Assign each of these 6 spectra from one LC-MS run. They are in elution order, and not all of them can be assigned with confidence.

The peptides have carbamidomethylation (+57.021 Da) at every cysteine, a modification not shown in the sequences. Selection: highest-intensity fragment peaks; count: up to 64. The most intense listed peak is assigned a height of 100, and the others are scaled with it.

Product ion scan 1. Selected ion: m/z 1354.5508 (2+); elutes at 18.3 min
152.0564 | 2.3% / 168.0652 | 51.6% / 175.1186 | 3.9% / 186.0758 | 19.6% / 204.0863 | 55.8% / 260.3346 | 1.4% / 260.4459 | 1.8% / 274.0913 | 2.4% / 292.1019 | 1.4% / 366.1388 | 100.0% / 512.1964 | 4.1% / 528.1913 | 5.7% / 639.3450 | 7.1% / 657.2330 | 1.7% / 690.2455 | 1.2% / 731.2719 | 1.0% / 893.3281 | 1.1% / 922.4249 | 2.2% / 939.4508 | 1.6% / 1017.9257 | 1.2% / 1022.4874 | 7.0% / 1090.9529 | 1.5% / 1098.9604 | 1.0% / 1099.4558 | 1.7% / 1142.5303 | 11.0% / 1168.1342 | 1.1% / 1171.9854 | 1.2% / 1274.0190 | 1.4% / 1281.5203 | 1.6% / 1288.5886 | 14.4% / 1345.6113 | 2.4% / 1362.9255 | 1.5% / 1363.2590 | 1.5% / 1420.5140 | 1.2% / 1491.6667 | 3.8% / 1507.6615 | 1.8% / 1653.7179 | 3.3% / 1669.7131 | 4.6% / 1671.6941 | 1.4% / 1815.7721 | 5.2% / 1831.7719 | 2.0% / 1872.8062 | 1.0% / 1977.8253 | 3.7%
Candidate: ANDTSYIR plus an N-glycan near 1769 Da; its composition is open
How sure: fairly confident
Precursor neutral mass: 2707.087 Da
Assignments:
m/z 168.0652: HexNAc-2H2O
m/z 175.1186: y1
m/z 186.0758: HexNAc-H2O
m/z 204.0863: HexNAc
m/z 366.1388: HexHexNAc
m/z 512.1964: HexHexNAcFuc
m/z 528.1913: Hex2HexNAc
m/z 639.3450: y5
m/z 939.4508: Y0
m/z 1142.5303: Y1
m/z 1288.5886: Y1+Fuc
m/z 1345.6113: Y2
m/z 1491.6667: Y2+Fuc
m/z 1507.6615: Y3
m/z 1669.7131: Y4
m/z 1831.7719: Y5

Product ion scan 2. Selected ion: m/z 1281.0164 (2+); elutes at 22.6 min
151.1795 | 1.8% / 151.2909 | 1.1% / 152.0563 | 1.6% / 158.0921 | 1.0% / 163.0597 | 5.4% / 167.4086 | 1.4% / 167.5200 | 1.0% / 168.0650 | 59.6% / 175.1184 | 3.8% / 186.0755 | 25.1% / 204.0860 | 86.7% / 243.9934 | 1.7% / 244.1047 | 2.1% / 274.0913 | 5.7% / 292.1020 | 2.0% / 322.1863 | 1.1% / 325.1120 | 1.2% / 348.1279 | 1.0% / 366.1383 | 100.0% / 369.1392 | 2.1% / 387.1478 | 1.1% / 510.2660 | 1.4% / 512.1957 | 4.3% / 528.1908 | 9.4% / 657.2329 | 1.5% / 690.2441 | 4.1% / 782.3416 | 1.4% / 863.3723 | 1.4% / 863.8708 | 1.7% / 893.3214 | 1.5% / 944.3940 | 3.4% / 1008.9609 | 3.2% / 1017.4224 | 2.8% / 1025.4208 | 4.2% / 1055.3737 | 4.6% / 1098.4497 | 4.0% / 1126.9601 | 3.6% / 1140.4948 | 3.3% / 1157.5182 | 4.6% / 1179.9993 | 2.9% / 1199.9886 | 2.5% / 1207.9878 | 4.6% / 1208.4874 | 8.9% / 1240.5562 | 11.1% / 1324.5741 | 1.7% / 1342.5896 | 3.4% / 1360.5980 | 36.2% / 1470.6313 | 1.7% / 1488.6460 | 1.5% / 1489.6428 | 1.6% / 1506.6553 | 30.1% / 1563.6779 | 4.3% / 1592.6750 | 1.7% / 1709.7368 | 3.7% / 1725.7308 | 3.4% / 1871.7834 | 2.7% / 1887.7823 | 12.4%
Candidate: EEQFNSTFR with an N-glycan of about 1404 Da, composition not settled
How sure: fairly confident
Precursor neutral mass: 2560.018 Da
Assignments:
m/z 158.0921: y1-17
m/z 168.0650: HexNAc-2H2O
m/z 175.1184: y1
m/z 186.0755: HexNAc-H2O
m/z 204.0860: HexNAc
m/z 322.1863: y2
m/z 366.1383: HexHexNAc
m/z 369.1392: b3-18
m/z 387.1478: b3
m/z 510.2660: y4
m/z 512.1957: HexHexNAcFuc
m/z 528.1908: Hex2HexNAc
m/z 782.3416: Y2^2
m/z 863.3723: Y3^2
m/z 863.8708: Y3^2+i
m/z 944.3940: Y4^2
m/z 1025.4208: Y5^2
m/z 1157.5182: Y0
m/z 1360.5980: Y1
m/z 1506.6553: Y1+Fuc
m/z 1563.6779: Y2
m/z 1709.7368: Y2+Fuc
m/z 1725.7308: Y3
m/z 1887.7823: Y4

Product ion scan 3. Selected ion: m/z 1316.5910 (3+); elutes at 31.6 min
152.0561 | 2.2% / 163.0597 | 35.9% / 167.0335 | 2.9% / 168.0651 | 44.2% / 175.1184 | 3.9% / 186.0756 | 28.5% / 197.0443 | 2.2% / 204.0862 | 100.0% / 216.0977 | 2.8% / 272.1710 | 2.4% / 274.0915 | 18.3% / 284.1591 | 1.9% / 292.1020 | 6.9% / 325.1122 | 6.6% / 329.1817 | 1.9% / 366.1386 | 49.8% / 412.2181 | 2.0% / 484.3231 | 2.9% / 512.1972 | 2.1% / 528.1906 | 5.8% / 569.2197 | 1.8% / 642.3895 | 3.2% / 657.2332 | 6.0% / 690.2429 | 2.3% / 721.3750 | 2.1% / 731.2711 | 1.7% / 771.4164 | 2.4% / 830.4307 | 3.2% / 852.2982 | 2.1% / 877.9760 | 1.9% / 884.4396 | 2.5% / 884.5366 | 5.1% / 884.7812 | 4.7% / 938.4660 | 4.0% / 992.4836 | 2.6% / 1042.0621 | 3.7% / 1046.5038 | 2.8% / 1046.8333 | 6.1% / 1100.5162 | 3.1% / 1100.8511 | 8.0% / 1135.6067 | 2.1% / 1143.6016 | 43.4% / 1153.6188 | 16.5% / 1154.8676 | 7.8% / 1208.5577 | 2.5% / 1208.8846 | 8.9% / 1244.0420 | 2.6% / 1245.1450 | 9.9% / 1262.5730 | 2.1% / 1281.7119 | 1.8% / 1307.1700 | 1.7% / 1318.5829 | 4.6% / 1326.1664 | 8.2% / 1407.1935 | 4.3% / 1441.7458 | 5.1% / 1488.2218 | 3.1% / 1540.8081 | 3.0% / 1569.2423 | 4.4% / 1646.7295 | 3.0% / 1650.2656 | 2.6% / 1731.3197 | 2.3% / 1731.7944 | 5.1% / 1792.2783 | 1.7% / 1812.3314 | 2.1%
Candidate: TNITLVCKPGDLESAPVLR, glycosylated (about 1865 Da of glycan, composition uncertain)
How sure: fairly confident
Precursor neutral mass: 3946.751 Da
Assignments:
m/z 168.0651: HexNAc-2H2O
m/z 175.1184: y1
m/z 186.0756: HexNAc-H2O
m/z 204.0862: HexNAc
m/z 216.0977: b2
m/z 329.1817: b3
m/z 366.1386: HexHexNAc
m/z 412.2181: b4-18
m/z 484.3231: y4
m/z 528.1906: Hex2HexNAc
m/z 642.3895: b6
m/z 721.3750: b13^2
m/z 830.4307: Y2^3
m/z 877.9760: y16^2
m/z 884.4396: Y3^3
m/z 884.7812: Y3^3+i
m/z 938.4660: Y4^3
m/z 992.4836: Y5^3
m/z 1042.0621: Y0^2
m/z 1135.6067: y11-18
m/z 1143.6016: Y1^2
m/z 1153.6188: y11
m/z 1245.1450: Y2^2
m/z 1281.7119: y12
m/z 1326.1664: Y3^2
m/z 1407.1935: Y4^2
m/z 1441.7458: b13
m/z 1488.2218: Y5^2
m/z 1540.8081: y14

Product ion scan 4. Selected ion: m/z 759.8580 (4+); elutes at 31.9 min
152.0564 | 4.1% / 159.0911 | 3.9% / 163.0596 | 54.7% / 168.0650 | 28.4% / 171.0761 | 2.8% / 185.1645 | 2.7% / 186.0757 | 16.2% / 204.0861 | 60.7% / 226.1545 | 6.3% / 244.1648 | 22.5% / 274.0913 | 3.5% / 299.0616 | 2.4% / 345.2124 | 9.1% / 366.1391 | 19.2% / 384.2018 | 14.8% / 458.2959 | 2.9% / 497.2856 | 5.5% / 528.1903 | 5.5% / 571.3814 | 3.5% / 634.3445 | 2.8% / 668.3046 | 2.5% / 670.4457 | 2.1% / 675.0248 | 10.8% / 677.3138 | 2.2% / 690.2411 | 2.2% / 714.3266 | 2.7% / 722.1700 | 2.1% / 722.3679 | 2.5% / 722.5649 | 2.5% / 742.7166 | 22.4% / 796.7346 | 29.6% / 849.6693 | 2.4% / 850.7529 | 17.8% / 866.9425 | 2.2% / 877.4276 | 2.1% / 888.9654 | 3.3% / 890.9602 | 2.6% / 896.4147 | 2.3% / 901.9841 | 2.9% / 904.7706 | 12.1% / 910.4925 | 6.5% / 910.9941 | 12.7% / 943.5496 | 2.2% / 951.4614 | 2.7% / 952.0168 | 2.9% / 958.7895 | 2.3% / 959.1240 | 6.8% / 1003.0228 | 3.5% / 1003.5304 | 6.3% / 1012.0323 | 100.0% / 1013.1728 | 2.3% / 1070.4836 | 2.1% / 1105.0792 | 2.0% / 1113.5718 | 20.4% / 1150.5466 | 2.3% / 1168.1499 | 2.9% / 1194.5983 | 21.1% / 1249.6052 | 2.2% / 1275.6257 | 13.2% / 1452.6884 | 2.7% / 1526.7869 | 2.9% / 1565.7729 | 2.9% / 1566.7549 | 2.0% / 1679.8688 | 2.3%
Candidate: VFHIHN[Glycan:HexNAc2Hex5]ESWVLLTPK
How sure: fairly confident
Chemical formula: C133H206N24O56
Precursor mass error: +0.6 ppm
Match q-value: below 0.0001
Precursor neutral mass: 3035.403 Da
Assignments:
m/z 159.0911: immonium W
m/z 168.0650: HexNAc-2H2O
m/z 186.0757: HexNAc-H2O
m/z 204.0861: HexNAc
m/z 226.1545: y2-18
m/z 244.1648: y2
m/z 345.2124: y3
m/z 366.1391: HexHexNAc
m/z 384.2018: b3
m/z 458.2959: y4
m/z 497.2856: b4
m/z 528.1903: Hex2HexNAc
m/z 571.3814: y5
m/z 634.3445: b5
m/z 670.4457: y6
m/z 675.0248: Y1^3
m/z 742.7166: Y2^3
m/z 796.7346: Y3^3
m/z 850.7529: Y4^3
m/z 877.4276: b7
m/z 904.7706: Y5^3
m/z 910.4925: Y0^2
m/z 910.9941: Y0^2+i
m/z 943.5496: y8
m/z 1012.0323: Y1^2
m/z 1113.5718: Y2^2
m/z 1150.5466: b9
m/z 1194.5983: Y3^2
m/z 1249.6052: b10
m/z 1275.6257: Y4^2

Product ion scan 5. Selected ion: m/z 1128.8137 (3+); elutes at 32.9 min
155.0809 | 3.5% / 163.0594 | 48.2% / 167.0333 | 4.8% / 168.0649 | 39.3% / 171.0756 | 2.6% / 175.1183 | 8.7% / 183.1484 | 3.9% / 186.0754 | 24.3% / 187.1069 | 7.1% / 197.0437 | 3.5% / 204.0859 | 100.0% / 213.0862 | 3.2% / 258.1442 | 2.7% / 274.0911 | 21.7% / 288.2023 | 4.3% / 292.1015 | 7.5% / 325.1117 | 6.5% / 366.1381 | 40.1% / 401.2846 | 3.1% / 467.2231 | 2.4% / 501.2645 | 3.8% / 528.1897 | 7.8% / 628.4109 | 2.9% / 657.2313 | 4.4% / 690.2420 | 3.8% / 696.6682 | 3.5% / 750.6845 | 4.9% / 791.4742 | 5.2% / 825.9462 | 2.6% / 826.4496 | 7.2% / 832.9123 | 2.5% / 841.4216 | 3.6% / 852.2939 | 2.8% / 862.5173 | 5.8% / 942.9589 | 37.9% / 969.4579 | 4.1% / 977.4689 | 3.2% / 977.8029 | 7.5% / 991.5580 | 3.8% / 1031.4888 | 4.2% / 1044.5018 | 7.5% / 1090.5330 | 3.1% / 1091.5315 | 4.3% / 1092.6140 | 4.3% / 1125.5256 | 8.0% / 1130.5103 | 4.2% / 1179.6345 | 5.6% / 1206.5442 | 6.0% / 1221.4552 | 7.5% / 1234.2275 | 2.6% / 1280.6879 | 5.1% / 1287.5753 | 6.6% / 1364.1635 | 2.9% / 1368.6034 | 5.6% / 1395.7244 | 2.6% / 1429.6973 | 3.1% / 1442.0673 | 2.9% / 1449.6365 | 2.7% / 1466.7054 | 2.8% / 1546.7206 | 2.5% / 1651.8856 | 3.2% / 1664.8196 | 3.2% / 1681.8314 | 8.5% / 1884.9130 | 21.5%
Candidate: TANDTSTEAYNLLLR carrying about 1703 Da of N-glycan of unsettled composition
How sure: fairly confident
Precursor neutral mass: 3383.419 Da
Assignments:
m/z 155.0809: b2-18
m/z 168.0649: HexNAc-2H2O
m/z 175.1183: y1
m/z 186.0754: HexNAc-H2O
m/z 204.0859: HexNAc
m/z 288.2023: y2
m/z 366.1381: HexHexNAc
m/z 401.2846: y3
m/z 528.1897: Hex2HexNAc
m/z 628.4109: y5
m/z 696.6682: Y2^3
m/z 750.6845: Y3^3
m/z 791.4742: y6
m/z 841.4216: Y0^2
m/z 862.5173: y7
m/z 942.9589: Y1^2
m/z 991.5580: y8
m/z 1044.5018: Y2^2
m/z 1092.6140: y9
m/z 1125.5256: Y3^2
m/z 1179.6345: y10
m/z 1206.5442: Y4^2
m/z 1280.6879: y11
m/z 1287.5753: Y5^2
m/z 1395.7244: y12
m/z 1681.8314: Y0
m/z 1884.9130: Y1

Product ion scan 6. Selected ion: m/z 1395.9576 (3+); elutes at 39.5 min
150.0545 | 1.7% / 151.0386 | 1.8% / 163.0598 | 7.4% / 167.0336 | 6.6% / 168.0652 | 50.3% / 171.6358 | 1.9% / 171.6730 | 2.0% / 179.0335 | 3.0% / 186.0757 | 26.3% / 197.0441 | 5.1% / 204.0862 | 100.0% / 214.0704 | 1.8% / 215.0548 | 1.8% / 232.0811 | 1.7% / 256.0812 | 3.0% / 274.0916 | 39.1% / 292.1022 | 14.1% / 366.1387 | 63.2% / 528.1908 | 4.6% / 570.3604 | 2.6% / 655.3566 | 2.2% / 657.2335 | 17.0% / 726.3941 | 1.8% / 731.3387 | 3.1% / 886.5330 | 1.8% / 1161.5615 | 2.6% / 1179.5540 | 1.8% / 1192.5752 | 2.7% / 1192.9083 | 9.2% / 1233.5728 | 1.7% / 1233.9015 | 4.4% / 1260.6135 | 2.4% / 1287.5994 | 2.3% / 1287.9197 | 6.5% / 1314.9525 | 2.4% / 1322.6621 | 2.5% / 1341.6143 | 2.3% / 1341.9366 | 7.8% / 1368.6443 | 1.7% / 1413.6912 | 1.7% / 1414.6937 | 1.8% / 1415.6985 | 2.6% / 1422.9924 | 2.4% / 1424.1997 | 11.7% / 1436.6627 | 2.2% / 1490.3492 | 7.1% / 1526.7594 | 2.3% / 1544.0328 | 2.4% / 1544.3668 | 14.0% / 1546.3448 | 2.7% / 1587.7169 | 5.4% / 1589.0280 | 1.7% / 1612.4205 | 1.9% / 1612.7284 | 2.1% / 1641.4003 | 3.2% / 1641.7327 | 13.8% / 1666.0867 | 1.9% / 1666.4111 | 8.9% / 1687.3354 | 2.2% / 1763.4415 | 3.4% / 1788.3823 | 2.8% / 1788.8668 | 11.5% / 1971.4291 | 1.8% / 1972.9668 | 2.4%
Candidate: no confident match
Precursor neutral mass: 4184.851 Da

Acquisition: Proteins were proteolysed with trypsin. Fragmentation = HCD.